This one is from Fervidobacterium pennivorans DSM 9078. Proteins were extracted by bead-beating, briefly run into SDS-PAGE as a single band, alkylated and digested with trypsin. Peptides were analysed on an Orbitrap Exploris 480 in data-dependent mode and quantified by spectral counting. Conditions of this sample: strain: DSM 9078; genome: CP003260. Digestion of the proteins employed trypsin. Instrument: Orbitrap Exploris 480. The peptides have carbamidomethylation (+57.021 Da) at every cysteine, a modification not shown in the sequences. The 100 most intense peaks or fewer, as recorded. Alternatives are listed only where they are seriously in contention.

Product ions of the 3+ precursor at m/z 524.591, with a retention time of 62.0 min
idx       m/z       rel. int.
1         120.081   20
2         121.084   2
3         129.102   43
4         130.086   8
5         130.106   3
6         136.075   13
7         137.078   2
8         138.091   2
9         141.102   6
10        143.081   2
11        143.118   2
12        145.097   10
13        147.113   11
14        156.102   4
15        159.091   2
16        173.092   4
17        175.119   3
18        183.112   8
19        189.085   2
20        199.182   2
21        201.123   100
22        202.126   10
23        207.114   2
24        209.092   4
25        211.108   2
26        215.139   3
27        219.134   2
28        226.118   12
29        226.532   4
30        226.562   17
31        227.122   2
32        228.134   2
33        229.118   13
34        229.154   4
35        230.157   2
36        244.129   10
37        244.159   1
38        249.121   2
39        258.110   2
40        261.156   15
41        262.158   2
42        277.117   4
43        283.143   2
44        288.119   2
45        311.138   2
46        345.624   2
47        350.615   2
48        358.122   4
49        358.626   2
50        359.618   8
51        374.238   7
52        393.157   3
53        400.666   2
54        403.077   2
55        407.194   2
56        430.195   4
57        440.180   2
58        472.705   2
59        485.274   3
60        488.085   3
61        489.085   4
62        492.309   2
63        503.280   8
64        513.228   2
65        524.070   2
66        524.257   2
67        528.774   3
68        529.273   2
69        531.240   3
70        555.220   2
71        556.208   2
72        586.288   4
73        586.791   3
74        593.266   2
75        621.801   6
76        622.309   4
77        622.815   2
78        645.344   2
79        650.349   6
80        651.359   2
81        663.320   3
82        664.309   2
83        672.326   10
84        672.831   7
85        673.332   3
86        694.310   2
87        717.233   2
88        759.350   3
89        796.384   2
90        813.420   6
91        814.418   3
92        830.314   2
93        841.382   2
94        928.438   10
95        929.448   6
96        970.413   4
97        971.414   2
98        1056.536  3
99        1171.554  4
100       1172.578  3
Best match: DLTADKDYFELNK
P(correct): 0.99
Mods: none
Chemical formula: C70H106N16O25
Calculated monoisotopic mass: 1570.7515 Da
Explained intensity: 72%
Bond coverage: 11 of 12
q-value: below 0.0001
Taxon: Fervidobacterium pennivorans
Fragment ions: [(120.081, "imm. F"), (121.084, "imm. F+i"), (129.102, "y1-H2O"), (130.086, "y1-NH3"), (130.106, "y1-H2O+i"), (136.075, "imm. Y"), (137.078, "imm. Y+i"), (145.097, "internal TA-CO"), (147.113, "y1"), (173.092, "internal TA"), (201.123, "a2"), (202.126, "a2+i"), (211.108, "b2-H2O"), (215.139, "internal LT"), (228.134, "internal LN"), (229.118, "b2"), (244.129, "y2-NH3"), (249.121, "internal FE-CO"), (261.156, "y2"), (262.158, "y2+i"), (277.117, "internal FE"), (283.143, "internal YF-CO"), (288.119, "internal TAD"), (311.138, "internal YF"), (374.238, "y3"), (407.194, "internal KDY"), (430.195, "internal ADKD"), (440.180, "internal YFE"), (485.274, "y4-H2O"), (503.280, "y4"), (528.774, "y8^2"), (529.273, "y8^2+i"), (586.288, "y9^2"), (586.791, "y9^2+i"), (621.801, "y10^2"), (622.309, "y10^2+i"), (622.815, "y10^2+2i"), (650.349, "y5"), (663.320, "y11-H2O^2"), (672.326, "y11^2"), (672.831, "y11^2+i"), (673.332, "y11^2+2i"), (759.350, "b7"), (796.384, "y6-NH3"), (813.420, "y6"), (814.418, "y6+i"), (928.438, "y7"), (929.448, "y7+i"), (1056.536, "y8"), (1171.554, "y9")]